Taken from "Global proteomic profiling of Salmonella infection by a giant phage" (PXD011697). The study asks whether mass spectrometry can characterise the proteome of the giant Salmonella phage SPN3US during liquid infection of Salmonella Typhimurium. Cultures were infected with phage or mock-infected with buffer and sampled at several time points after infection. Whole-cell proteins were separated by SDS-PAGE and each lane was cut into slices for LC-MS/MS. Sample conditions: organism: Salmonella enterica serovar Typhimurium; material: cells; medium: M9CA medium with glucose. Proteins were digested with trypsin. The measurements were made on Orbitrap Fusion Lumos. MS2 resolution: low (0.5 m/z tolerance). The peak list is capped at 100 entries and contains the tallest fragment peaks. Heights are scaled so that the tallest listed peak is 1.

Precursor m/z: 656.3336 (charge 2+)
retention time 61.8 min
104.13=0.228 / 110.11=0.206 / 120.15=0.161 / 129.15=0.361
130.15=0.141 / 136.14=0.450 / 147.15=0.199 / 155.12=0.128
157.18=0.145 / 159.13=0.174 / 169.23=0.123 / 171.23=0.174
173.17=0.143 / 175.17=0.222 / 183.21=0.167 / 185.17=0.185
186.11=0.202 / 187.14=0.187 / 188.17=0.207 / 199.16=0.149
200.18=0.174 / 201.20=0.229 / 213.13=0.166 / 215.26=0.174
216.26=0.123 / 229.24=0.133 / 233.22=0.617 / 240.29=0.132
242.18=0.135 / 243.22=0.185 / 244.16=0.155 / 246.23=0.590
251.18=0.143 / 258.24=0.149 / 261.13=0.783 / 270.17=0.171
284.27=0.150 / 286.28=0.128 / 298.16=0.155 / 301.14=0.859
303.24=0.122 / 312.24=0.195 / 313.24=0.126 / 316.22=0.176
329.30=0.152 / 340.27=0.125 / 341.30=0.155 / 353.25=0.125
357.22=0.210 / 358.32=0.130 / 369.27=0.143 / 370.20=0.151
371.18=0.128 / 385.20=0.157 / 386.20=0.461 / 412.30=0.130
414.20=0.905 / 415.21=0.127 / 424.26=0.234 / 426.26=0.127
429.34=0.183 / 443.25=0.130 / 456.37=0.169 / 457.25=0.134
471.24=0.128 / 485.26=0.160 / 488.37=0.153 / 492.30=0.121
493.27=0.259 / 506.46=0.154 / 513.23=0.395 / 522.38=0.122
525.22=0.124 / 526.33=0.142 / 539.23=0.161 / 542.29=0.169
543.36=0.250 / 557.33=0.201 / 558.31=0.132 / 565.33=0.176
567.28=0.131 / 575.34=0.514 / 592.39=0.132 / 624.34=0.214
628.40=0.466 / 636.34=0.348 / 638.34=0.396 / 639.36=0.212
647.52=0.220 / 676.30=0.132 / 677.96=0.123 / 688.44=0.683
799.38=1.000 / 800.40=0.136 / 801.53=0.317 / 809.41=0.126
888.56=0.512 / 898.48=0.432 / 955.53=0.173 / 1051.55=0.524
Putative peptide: MEYSILSNNLK
Confidence: 0.99
Error: -1.1 ppm | Intensity explained: 30% | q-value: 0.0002 | Residues the ladder does not order: M1-E2, N8-L10
Annotation: y1-H2O 129.15; Imm-Y 136.14; y1 147.15; a2 233.22; y2-H2O 242.18; y2-NH3 or b2-H2O 243.22; b2 261.13; y3-NH3 357.22; b3 424.26; y4-NH3 471.24; y4 488.37; b4-H2O 493.27; y9^2+ 526.33; y5-H2O 557.33; y5 575.34; b5 624.34; parent-H2O^2+ 647.52; y6 688.44; y7 801.53; y8 888.56; y9 1051.55